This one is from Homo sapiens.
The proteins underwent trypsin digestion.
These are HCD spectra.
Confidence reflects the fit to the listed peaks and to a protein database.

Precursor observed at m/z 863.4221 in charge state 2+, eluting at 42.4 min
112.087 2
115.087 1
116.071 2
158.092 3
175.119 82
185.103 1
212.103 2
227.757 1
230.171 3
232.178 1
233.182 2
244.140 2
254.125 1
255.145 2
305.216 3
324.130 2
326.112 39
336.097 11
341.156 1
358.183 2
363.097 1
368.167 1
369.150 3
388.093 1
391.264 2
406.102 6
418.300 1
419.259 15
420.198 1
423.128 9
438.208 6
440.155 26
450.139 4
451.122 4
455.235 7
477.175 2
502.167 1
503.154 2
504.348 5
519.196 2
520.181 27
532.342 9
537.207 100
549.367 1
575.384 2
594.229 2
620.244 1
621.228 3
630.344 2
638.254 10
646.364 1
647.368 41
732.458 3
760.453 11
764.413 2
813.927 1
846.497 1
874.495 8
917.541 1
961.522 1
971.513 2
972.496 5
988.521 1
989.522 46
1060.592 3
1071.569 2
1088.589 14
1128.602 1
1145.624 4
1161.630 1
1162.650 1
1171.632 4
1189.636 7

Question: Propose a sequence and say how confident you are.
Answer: [TMTpro]-NIDINDVTPNC[Trioxidation]R
Confidence: 90%

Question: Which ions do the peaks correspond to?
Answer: imm R-NH3 at 112.087 | y1-NH3 at 158.092 | y1 at 175.119 | int. PN at 212.103 | intact tag at 305.216 | y2 at 326.112 | int. PNC[Trioxidation] at 363.097 | a1 at 391.264 | b1 at 419.259 | y3-NH3 at 423.128 | y3 at 440.155 | a2 at 504.348 | y4-H2O at 519.196 | y4-NH3 at 520.181 | b2 at 532.342 | y4 at 537.207 | y5-H2O at 620.244 | y5-NH3 at 621.228 | b3-NH3 at 630.344 | y5 at 638.254 | b3 at 647.368 | a4 at 732.458 | b4 at 760.453 | a5 at 846.497 | b5 at 874.495 | a6 at 961.522 | b6-H2O at 971.513 | b6-NH3 at 972.496 | b6 at 989.522 | a7 at 1060.592 | b7-NH3 at 1071.569 | b7 at 1088.589 | b8-H2O at 1171.632 | b8 at 1189.636

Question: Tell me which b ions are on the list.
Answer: b1, b2, b3, b4, b5, b6, b7 and b8.

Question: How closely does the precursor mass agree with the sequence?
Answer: Expected m/z 863.4235; deviation -1.6 ppm.

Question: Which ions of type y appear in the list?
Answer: y1, y2, y3, y4 and y5.

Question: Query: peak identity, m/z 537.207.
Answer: Identity of m/z 537.207: y4 - the last 4 residues (PNCR), charge 1+.